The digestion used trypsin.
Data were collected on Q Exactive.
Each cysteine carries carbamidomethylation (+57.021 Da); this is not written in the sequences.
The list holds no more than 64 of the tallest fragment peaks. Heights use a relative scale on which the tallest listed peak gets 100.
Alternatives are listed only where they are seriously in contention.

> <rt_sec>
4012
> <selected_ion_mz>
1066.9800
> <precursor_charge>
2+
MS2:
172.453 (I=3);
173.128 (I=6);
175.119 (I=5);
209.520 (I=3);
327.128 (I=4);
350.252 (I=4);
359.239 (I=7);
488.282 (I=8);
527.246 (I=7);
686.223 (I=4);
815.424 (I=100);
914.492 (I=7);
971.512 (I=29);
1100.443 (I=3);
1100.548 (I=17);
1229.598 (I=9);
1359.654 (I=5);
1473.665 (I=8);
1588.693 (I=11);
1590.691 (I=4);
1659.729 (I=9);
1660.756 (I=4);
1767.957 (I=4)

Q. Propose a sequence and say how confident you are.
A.
1. SIDGTADDEEEGVPTEEAIR (confident, 99%)

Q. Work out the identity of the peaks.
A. y1 = 175.12 | y3 = 359.24 | y4 = 488.28 | y7 = 815.42 | y8 = 914.49 | y9 = 971.51 | y10 = 1100.55 | y11 = 1229.60 | y13 = 1473.67 | y14 = 1588.69 | y15 = 1659.73 | b6-H2O = 527.25 | a2 = 173.13